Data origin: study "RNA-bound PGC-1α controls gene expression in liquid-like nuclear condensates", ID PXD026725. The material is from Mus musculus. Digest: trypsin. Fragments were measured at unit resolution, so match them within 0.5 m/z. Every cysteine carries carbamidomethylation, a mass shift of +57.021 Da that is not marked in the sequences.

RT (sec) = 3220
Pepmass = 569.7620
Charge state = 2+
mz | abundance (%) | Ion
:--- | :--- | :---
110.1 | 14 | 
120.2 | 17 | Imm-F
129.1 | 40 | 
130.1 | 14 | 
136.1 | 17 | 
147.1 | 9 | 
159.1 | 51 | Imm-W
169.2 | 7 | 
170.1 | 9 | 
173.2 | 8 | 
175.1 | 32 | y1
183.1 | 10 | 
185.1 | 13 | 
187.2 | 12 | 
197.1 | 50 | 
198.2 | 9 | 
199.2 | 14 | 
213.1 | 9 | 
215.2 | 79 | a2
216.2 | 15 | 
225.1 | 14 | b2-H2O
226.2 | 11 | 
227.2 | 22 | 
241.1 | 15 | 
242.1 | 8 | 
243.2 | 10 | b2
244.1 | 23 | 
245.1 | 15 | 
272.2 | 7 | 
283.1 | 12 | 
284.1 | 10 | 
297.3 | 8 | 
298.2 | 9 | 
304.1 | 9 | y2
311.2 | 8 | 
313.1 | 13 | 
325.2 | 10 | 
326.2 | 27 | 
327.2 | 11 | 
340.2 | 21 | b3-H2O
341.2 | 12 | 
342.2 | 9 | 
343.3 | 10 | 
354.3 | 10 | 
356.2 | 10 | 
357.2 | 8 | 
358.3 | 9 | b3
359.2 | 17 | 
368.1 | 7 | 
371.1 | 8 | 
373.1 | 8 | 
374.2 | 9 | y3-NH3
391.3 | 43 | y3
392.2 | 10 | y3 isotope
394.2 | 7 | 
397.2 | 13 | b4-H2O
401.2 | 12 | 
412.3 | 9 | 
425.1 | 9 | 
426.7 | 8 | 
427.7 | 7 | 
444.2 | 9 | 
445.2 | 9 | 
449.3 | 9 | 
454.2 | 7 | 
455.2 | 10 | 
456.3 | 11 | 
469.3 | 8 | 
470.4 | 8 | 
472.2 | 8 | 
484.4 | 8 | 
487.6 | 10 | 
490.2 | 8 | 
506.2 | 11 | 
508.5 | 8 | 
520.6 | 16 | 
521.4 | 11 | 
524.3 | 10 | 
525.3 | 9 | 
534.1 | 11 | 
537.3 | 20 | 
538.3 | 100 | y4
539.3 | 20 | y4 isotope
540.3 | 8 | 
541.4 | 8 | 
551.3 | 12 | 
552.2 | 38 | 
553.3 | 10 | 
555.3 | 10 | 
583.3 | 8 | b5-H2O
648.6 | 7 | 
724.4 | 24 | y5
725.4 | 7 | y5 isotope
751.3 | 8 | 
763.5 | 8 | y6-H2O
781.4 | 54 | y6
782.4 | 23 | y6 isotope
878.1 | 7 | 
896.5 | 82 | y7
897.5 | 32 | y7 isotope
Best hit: EIDGWFSER (99%)
PTMs: none | Monoisotopic mass: 1137.5091 Da | Precursor mass error: +0.3 ppm | Explained intensity: 42% | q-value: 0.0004 | Protein's organism: Mus musculus | Observed mass: 1137.509 Da | Order taken from the database: E1-I2